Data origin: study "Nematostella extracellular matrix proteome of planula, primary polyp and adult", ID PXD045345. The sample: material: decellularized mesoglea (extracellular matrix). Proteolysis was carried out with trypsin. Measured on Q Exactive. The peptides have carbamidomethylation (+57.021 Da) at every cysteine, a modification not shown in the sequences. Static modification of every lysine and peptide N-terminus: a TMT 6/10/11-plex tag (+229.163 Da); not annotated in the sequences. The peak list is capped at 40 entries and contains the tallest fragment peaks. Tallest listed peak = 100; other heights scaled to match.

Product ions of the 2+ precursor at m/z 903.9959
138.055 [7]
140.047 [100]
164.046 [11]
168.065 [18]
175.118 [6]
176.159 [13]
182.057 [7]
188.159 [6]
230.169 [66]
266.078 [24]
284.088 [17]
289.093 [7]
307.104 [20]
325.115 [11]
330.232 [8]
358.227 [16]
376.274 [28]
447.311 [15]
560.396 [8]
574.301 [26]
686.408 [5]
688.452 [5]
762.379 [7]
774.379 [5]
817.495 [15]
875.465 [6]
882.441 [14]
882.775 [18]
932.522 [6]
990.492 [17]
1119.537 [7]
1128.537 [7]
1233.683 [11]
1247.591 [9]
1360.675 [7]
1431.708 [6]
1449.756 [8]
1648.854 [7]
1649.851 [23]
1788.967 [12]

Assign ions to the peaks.
376.274  y1
447.311  y2
560.396  y3
688.452  y4
817.495  y5
932.522  y6
1233.683  y9
1449.756  y11
358.227  b1
574.301  b3
762.379  b5
875.465  b6
990.492  b7
1119.537  b8
1247.591  b9
1360.675  b10
1431.708  b11
330.232  a1
230.169  intact tag

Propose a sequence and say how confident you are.
1. QTDSTLDEQLAK - 99%

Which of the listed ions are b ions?
b1, b3, b5, b6, b7, b8, b9, b10 and b11.